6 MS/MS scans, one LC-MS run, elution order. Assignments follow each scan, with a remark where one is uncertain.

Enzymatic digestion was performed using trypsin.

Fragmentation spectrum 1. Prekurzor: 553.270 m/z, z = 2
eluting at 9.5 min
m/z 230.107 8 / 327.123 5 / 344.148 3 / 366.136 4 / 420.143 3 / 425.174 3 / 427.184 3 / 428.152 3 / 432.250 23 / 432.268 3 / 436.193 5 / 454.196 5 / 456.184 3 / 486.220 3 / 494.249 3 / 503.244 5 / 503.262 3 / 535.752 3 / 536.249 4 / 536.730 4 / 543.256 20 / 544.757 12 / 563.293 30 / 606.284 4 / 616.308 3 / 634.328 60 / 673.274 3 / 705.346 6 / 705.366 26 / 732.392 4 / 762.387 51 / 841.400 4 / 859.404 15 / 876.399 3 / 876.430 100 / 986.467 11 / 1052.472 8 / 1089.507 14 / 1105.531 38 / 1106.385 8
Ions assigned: y4 432.250 | y5 563.293 | y6 634.328 | y7 705.366 | y8 762.387 | y9 876.430 | y9-17 859.404 | y10-18 986.467 | b5-18 454.196 | p-17(2+) 544.757 | p 1105.531
Sequences that fit:
1. TQNGAAMSVGR[+14.0157], probable, 85%
Mods: methylation on R11

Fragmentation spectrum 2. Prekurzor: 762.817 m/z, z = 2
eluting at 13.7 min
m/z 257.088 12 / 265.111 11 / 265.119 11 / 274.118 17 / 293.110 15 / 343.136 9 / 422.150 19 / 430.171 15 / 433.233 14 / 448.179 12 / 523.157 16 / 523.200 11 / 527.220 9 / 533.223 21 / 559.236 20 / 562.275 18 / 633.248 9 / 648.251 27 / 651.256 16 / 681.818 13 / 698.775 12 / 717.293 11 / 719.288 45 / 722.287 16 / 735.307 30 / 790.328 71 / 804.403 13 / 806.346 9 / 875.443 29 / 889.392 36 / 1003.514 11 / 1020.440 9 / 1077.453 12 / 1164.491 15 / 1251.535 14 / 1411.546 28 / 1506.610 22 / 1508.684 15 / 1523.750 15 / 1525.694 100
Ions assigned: y4 533.223 | y5 648.251 | y6 719.288 | y7 790.328 | y8 889.392 | y9 1020.440 | y10 1077.453 | y11 1164.491 | y12 1251.535 | y13 1411.546 | b2 274.118 | b4 448.179 | b7 735.307 | b8 806.346 | b3-18 343.136 | b4-18 430.171 | b7-18 717.293
Sequences that fit:
1. LC[+57.0215]SSGMVAADNDER, secure, 99%
Mods: carbamidomethylation on C2 | Cleavage: one end was not made by the enzyme

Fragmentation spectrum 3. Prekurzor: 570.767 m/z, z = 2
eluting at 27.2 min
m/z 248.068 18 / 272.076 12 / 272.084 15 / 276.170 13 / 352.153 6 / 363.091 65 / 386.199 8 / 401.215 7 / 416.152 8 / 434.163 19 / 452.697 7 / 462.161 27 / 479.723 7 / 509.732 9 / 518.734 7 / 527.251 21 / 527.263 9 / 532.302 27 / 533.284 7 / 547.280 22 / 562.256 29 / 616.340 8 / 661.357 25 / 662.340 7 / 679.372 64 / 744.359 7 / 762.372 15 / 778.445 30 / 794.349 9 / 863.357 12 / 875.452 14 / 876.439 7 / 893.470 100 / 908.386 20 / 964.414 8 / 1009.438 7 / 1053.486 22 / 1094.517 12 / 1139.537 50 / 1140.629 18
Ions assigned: y5 532.302 | y6 679.372 | y7 778.445 | y8 893.470 | y9 1053.486 | y9(2+) 527.251 | b2 248.068 | b3 363.091 | b4 462.161 | b7 794.349 | b8 908.386 | b9 1009.438 | y4-18 386.199 | y6-18 661.357 | y6-17 662.340 | y8-18 875.452 | y8-17 876.439 | y9-17(2+) 518.734 | p-17(2+) 562.256 | internal FK 276.170
Sequences that fit:
1. SC[+57.0215]DVFKGNTL, secure, 99%
Mods: carbamidomethylation on C2 | Cleavage: one end was not made by the enzyme

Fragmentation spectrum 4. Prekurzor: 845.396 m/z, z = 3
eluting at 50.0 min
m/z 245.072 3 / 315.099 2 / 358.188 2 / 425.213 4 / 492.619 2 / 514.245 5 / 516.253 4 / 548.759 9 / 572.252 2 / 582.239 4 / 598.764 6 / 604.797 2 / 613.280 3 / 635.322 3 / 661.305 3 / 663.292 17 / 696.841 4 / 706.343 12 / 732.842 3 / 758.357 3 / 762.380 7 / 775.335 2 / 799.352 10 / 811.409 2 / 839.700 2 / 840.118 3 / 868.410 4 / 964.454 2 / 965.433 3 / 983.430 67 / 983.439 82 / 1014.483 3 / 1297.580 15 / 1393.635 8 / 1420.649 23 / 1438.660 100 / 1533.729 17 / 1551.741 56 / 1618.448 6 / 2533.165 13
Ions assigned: y3 425.213 | y5 613.280 | y7 799.352 | y9 983.439 | y10(2+) 548.759 | b5 582.239 | b11(2+) 598.764 | b12(2+) 663.292 | b13 1438.660 | b14 1551.741 | b16(2+) 868.410 | y9-18 965.433 | b6-18 661.305 | b13-18 1420.649 | b14-18 1533.729
Sequences that fit:
1. SEIHDPVTTTDELIPSGETSSYR, probable, 90%
Mods: none | Cleavage: one end was not made by the enzyme

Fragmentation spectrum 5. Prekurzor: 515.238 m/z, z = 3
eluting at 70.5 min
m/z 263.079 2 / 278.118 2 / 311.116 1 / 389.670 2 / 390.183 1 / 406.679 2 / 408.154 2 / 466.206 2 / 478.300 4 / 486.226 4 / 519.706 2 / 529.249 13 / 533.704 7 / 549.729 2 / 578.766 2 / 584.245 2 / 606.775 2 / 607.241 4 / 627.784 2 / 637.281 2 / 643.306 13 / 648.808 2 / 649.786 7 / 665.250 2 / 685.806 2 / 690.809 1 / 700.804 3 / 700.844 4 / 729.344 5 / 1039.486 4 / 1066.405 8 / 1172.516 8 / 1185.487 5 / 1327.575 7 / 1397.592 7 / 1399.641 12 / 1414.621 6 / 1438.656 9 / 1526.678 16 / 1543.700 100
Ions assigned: y4 478.300 | y10 1172.516 | y11(2+) 643.306 | y12 1399.641 | y13(3+) 486.226 | b10 1066.405 | b13 1397.592 | y13-18 1438.656 | p 1543.700 | internal MEF 408.154
Sequences that fit:
1. SGNIDPAIMEFIAK and a calcium ion in place of two protons (+37.947 Da), position not fixed by the fragments, uncertain, 40%

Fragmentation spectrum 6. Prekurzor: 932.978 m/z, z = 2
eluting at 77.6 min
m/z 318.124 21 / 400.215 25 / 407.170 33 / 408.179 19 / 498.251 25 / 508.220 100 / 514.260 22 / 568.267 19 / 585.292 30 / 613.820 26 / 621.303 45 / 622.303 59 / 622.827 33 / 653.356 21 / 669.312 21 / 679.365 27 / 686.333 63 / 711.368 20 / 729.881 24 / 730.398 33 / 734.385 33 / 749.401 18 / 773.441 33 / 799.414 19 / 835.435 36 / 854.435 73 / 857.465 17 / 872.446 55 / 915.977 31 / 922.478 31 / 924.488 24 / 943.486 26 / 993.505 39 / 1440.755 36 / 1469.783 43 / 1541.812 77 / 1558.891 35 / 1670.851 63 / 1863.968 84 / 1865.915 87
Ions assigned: y4 407.170 | y5 508.220 | y6 621.303 | y7 734.385 | y8 835.435 | y9 922.478 | y10 993.505 | b4 400.215 | b5 514.260 | b6 585.292 | b7 686.333 | b9 872.446 | b10 943.486 | b6-17 568.267 | b7-17 669.312 | b9-18 854.435 | b15-18 1440.755 | b16-18 1541.812 | b17-18 1670.851 | internal TES 318.124
Sequences that fit:
1. SALQNATSVASTLLTTESA, secure, 99%
Mods: none | Cleavage: one end was not made by the enzyme